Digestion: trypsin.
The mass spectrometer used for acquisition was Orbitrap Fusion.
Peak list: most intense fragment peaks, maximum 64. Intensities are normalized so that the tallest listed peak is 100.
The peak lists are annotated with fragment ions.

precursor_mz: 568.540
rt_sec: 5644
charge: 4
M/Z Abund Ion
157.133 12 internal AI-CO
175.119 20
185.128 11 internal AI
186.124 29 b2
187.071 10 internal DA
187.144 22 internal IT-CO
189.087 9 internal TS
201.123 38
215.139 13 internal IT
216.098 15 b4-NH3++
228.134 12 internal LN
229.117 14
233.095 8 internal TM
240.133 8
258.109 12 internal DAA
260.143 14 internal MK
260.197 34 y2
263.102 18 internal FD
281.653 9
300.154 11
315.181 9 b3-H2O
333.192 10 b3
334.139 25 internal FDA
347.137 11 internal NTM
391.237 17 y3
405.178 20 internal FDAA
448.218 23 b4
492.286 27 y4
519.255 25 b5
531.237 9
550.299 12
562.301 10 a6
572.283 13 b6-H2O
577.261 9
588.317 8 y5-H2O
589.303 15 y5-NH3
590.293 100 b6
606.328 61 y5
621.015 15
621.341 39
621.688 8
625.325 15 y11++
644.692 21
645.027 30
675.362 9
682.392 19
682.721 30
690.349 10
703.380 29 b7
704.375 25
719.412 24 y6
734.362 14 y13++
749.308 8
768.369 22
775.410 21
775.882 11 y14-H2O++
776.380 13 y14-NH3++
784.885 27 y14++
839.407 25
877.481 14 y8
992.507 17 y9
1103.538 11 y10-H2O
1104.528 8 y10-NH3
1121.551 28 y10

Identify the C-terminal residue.
Lysine (K)

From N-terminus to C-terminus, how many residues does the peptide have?
Peptide length = 21 residues.

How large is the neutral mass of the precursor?
Taking the proton mass 1.00728 off the m/z and then multiplying by 4 gives 2270.131 Da.

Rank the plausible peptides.
GKFDAAITSMKEDGTLNTMIK
Posterior probability: 0.99
Other candidates: n/a

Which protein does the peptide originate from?
His/Glu/Gln/Arg/opine family ABC transporter, periplasmic His/Glu/Gln/Arg/opine family-binding protein (SPO1306, Q5LTV6, Ruegeria pomeroyi), residues 239 to 259.